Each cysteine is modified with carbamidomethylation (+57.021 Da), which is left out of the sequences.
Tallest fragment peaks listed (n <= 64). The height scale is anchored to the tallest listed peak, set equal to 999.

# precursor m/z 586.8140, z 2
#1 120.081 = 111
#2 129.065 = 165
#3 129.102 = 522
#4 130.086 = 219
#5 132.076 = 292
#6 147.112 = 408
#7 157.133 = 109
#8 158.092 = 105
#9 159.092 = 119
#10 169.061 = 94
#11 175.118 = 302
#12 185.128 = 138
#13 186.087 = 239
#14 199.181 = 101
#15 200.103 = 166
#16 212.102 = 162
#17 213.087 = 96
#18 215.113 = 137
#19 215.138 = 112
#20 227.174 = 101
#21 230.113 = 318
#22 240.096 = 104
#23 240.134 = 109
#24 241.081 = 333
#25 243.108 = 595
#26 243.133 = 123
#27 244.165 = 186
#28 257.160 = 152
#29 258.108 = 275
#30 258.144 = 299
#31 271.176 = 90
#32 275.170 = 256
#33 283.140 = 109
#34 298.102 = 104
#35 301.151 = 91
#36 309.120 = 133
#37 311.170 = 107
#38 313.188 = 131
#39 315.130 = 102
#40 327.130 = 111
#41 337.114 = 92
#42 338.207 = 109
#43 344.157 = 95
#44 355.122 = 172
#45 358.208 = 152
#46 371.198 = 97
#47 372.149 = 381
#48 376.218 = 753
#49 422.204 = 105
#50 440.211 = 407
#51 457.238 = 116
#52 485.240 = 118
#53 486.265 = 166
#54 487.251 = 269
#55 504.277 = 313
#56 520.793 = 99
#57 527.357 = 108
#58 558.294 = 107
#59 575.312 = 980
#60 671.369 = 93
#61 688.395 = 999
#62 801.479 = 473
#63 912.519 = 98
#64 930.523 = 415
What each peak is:
147.112 → y1
275.170 → y2
376.218 → y3
504.277 → y4
575.312 → y5
688.395 → y6
801.479 → y7
930.523 → y8
243.108 → b3
372.149 → b4
129.102 → y1-H2O
130.086 → y1-NH3
257.160 → y2-H2O
258.144 → y2-NH3
358.208 → y3-H2O
486.265 → y4-H2O
487.251 → y4-NH3
671.369 → y6-NH3
912.519 → y8-H2O
520.793 → y9-H2O 2+
355.122 → b4-NH3
215.113 → a3
344.157 → a4
157.133 → LA-CO internal
158.092 → GQ-CO internal
185.128 → LA internal
186.087 → GQ internal
199.181 → LL-CO internal
200.103 → AQ internal
212.102 → QT-H2O internal
215.138 → EL-CO internal
227.174 → LL internal
230.113 → QT internal
240.096 → QE-H2O internal
243.133 → EL internal
258.108 → QE internal
283.140 → AQT-H2O internal
301.151 → AQT internal
313.188 → LAQ internal
315.130 → GQE internal
Likeliest peptide: GGQELLAQTQK
Chance of being right: 0.99
Modifications: none
Chemical formula: C49H85N15O18
Mass error: -5.3 ppm
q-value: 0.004
Species: Mus musculus
Peptide ends: one end was not made by the enzyme

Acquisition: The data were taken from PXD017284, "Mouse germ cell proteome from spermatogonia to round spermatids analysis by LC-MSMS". Material from Mus musculus was analysed. Recorded for this sample: material: male germ cells; fraction: fraction 5. The protease here was trypsin. The instrument in this experiment was Q Exactive HF; ions were fragmented by HCD.